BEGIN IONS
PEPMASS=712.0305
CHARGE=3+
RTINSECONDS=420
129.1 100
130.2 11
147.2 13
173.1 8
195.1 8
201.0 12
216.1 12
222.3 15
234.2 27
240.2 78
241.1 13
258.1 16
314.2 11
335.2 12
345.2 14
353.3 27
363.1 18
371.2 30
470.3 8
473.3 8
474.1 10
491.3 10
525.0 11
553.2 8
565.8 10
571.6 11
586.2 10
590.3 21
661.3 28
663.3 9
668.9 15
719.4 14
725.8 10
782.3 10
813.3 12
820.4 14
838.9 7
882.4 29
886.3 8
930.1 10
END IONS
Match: EKLSILEKEDETEVQESK, 0.99
Mods: none | Monoisotopic mass: 2133.0689 Da | Bonds covered: 13 of 17 | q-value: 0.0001 | Precursor neutral mass: 2133.070 Da
Fragment matches:
129.1,y1-H2O
147.2,y1
173.1,y3-H2O²⁺
234.2,y2
240.2,b2-H2O
258.1,b2
345.2,y3-H2O
363.1,y3
371.2,b3
473.3,y4-H2O
491.3,y4
590.3,y5
661.3,y11²⁺
719.4,y6
725.8,y12²⁺
782.3,y13²⁺
820.4,y7
838.9,y14²⁺
882.4,y15²⁺
886.3,b15²⁺
930.1,y16-H2O²⁺

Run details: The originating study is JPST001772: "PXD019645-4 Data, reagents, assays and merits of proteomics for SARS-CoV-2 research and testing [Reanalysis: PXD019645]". Digestion: trypsin. Recorded on Orbitrap Fusion Lumos. Low-resolution MS/MS; allow 0.5 m/z on fragment masses.